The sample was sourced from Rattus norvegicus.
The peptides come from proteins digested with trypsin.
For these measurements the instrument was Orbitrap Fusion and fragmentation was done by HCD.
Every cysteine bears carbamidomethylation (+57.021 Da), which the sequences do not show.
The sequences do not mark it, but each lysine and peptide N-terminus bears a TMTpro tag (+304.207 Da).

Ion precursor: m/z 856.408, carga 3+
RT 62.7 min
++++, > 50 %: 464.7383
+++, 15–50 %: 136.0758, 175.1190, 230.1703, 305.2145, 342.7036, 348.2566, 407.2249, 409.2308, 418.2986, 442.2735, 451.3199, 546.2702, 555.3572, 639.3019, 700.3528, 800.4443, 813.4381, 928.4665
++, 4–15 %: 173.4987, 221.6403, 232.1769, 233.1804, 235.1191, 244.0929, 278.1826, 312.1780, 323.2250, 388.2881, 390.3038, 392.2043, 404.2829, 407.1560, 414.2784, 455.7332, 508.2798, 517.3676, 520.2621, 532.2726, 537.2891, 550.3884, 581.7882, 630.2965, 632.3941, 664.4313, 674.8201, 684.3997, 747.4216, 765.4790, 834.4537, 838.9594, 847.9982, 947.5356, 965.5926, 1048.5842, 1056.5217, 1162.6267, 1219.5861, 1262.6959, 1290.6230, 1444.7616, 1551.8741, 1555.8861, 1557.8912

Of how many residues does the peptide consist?
The peptide has 18 residues.

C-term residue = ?
Arginine, written R.

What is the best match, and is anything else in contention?
1. HLEEDYADAYQDLYQPHR - 98%

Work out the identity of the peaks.
175.1190: y1, 312.1780: y2, 409.2308: y3, 537.2891: y4, 700.3528: y5, 1056.5217: y8, 1219.5861: y9, 1290.6230: y10, 442.2735: b1, 221.6403: b1++, 555.3572: b2, 278.1826: b2++, 684.3997: b3, 342.7036: b3++, 813.4381: b4, 407.2249: b4++, 928.4665: b5, 464.7383: b5++, 546.2702: b6++, 581.7882: b7++, 639.3019: b8++, 674.8201: b9++, 392.2043: y3-NH3, 520.2621: y4-NH3, 455.7332: b5-H2O++, 630.2965: b8-H2O++, 414.2784: a1, 235.1191: PH internal, 244.0929: QD internal, 407.1560: YQD internal, 136.0758: immonium Y, 305.2145: intact tag

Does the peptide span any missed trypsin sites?
No missed sites.

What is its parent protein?
Voltage-dependent L-type calcium channel subunit beta-3 (Cacnb3, P54287), residues 424 to 441.

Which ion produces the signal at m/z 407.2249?
m/z 407.2249 is b4++: the first 4 residues (HLEE), charge 2+.